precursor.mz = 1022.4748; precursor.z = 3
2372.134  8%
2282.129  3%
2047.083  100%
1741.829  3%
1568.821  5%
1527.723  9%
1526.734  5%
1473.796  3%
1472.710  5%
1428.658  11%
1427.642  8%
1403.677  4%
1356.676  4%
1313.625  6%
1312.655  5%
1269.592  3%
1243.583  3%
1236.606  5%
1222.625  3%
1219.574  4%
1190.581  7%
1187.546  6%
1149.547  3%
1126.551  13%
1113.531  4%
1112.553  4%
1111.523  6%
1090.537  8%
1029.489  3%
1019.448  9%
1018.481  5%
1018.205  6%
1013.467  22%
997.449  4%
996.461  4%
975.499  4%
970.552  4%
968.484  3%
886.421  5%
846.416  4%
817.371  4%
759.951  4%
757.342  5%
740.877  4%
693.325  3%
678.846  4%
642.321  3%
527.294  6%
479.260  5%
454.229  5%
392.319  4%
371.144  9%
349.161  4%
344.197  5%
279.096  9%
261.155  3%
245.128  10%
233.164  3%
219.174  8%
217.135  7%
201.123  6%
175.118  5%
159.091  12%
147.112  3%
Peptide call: YDAPFVFAEVN[+0.9840]ADVVDWIQQDDGSVHK [55%]; none of these [45%]
Marked peaks:
2372.134  8% ?
2282.129  3% ?
2047.083  100% ?
1741.829  3% ?
1568.821  5% ?
1527.723  9% ?
1526.734  5% y13
1473.796  3% ?
1472.710  5% ?
1428.658  11% ?
1427.642  8% y12
1403.677  4% ?
1356.676  4% ?
1313.625  6% ?
1312.655  5% ?
1269.592  3% ?
1243.583  3% ?
1236.606  5% y22²⁺
1222.625  3% ?
1219.574  4% ?
1190.581  7% ?
1187.546  6% ?
1149.547  3% ?
1126.551  13% y10
1113.531  4% y20²⁺
1112.553  4% ?
1111.523  6% ?
1090.537  8% ?
1029.489  3% ?
1019.448  9% ?
1018.481  5% ?
1018.205  6% ?
1013.467  22% y9
997.449  4% ?
996.461  4% ?
975.499  4% ?
970.552  4% ?
968.484  3% ?
886.421  5% ?
846.416  4% ?
817.371  4% ?
759.951  4% ?
757.342  5% y7
740.877  4% ?
693.325  3% b6
678.846  4% ?
642.321  3% y6
527.294  6% y5
479.260  5% ?
454.229  5% ?
392.319  4% ?
371.144  9% ?
349.161  4% ?
344.197  5% int PFV
279.096  9% b2
261.155  3% ?
245.128  10% ?
233.164  3% ?
219.174  8% ?
217.135  7% ?
201.123  6% ?
175.118  5% ?
159.091  12% imm(W)
147.112  3% y1

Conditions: The sample was prepared from Homo sapiens. Observational proteomic study comparing podocyte proteins in laser-microdissected glomeruli from kidney biopsies of adults with minimal change disease and primary focal segmental glomerulosclerosis against membranous nephropathy (proteinuric control) and time-zero kidney transplant biopsies (nonproteinuric control). Each case was processed and analysed separately by label-free LC-MS/MS. The sample: material: kidney glomeruli (laser-microdissected, FFPE biopsy); clinical group: membranous nephropathy. For digestion, trypsin was used. MS/MS acquired on Q Exactive.